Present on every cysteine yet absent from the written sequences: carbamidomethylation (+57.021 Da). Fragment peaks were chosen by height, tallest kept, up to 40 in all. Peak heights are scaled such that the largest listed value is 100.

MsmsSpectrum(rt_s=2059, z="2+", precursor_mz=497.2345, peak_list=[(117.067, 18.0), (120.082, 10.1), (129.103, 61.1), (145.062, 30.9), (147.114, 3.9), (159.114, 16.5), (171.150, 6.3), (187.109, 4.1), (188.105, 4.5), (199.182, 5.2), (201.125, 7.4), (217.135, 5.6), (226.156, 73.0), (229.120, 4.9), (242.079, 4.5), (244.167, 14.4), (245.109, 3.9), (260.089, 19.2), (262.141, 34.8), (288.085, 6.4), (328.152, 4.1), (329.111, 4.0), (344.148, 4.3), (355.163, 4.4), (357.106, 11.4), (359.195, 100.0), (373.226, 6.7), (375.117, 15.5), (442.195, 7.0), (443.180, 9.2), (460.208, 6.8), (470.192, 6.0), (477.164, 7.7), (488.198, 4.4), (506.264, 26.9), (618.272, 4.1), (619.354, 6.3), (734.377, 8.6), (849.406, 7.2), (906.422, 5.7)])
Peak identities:
| m/z | ion |
|---|---|
| 262.141 | y2 +KD |
| 359.195 | y3 +P |
| 506.264 | y4 +F |
| 619.354 | y5 +L |
| 734.377 | y6 +D |
| 849.406 | y7 +D |
| 906.422 | y8 +G |
| 145.062 | b2 +SG |
| 260.089 | b3 +D |
| 375.117 | b4 +D |
| 488.198 | b5 +L |
| 242.079 | b3-H2O |
| 357.106 | b4-H2O |
| 470.192 | b5-H2O |
| 117.067 | a2 |
| 460.208 | a5 |
| 201.125 | internal DL-CO |
| 226.156 | internal PK |
| 229.120 | internal DL |
| 288.085 | internal GDD |
| 344.148 | internal DDL |
| 373.226 | internal FPK |
| 120.082 | Imm-F |
Call: SGDDLFPKD (prob. 0.99)
Mods: none; Chemical formula: C43H64N10O17; Error: +9.4 ppm; Organism: Homo sapiens; Measured neutral mass: 992.454 Da

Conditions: The analysed material came from Homo sapiens. Peptide fragmentation: HCD.